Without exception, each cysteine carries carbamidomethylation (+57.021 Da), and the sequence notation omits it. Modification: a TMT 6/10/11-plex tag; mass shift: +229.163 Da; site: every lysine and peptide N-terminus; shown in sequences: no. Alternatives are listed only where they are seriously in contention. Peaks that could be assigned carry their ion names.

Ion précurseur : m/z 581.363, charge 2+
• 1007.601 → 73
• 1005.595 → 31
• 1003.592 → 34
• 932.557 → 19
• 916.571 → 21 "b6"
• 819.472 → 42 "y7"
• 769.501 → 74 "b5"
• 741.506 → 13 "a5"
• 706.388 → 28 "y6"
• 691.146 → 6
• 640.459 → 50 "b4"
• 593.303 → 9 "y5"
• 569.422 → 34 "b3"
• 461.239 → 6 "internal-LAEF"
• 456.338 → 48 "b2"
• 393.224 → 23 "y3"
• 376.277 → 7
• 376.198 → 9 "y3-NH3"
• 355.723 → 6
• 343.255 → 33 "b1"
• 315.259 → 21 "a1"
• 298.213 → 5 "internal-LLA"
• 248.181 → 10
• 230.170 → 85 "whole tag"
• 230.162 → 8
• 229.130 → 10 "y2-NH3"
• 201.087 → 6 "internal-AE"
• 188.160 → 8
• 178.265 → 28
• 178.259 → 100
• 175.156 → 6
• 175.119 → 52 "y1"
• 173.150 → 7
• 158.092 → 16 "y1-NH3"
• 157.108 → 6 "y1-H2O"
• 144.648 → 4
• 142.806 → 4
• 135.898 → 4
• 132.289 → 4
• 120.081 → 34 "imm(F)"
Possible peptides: {"LLLAEFAR": "very strong"}
Mods: only the fixed ones; Elemental formula: C52[13C]4H93N12[15N]O13; Theoretical neutral mass: 1160.7120 Da; Matched intensity: 64%; Backbone bonds with an ion: 7 of 7; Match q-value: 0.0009

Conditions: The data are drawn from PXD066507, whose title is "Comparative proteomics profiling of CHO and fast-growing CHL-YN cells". The specimen is from Cricetulus griseus. The study compares the proteomes of antibody-producing Chinese hamster lung (CHL-YN) cells, antibody-producing CHO-K1 cells and Chinese hamster lung tissue. The aim is to find which features of the fast-growing CHL-YN host come from the tissue and which are unique to the cell line. Biological triplicates of each group were TMT10plex-labelled, pooled and fractionated into 24 fractions, so each run holds all groups. Experimental condition: tmt channels: CHO-K1-IgG cells, CHL-YN-IgG cells, lung tissue (triplicates); fraction: 23. Proteolytic enzyme: trypsin. Acquisition details: instrument Orbitrap Fusion Lumos, fragmentation HCD.